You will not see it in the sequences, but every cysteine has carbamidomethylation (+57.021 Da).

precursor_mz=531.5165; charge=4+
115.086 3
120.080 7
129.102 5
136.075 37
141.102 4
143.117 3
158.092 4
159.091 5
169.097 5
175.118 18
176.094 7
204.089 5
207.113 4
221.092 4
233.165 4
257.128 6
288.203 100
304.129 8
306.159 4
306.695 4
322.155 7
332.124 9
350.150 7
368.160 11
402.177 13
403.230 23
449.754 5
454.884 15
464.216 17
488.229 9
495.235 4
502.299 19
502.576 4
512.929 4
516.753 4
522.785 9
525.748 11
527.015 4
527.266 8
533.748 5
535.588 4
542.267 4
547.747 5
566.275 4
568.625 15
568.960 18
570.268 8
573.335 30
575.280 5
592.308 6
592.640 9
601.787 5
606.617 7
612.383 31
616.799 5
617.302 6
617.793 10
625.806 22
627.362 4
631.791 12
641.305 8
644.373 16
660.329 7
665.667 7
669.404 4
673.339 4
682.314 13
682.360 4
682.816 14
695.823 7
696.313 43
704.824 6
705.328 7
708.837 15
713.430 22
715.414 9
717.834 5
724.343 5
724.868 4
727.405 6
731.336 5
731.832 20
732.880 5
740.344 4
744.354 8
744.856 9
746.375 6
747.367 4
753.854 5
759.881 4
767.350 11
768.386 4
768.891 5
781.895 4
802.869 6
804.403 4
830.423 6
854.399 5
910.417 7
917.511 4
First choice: QGYAPAATITVPAEAAAVDLR with a calcium ion in place of two protons (+37.947 Da); the site is not settled (confidence 0.90)
Protein: Trypsin (CUC04_01350, A0A2G9IF22); Location: 753-773; Neutral mass: 2122.037 Da
What each peak is: 288.203 [y2] | 136.075 [immonium Y] | 573.335 [y5] | 403.230 [y3] | 625.806 [y12++] | 502.299 [y4] | 175.118 [y1] | 644.373 [y6] | 402.177 [b4-H2O] | 525.748 [y10++] | 715.414 [y7] | 332.124 [b3-NH3] | 641.305 [b7-H2O] | 570.268 [b6-H2O] | 527.266 [precursor-H2O++++ iso1] | 617.302 [y12-H2O++ iso1] | 575.280 [y11++] | 768.891 [y15++ iso1] | 616.799 [y12-H2O++] | 566.275 [y11-H2O++] | 768.386 [y15++] | 759.881 [y15-NH3++] | 158.092 [a2] | 527.015 [precursor-H2O++++] | 673.339 [y13-H2O++]

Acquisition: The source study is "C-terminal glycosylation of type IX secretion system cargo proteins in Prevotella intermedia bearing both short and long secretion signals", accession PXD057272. The sample was obtained from Prevotella intermedia ATCC 25611 = DSM 20706. The sample: strain: ATCC 25611; medium: brain-heart infusion and tryptic soy broth with hemin, vitamin K and cysteine; time: 24 h growth. The proteins underwent trypsin digestion. Which instrument? Orbitrap Fusion Lumos.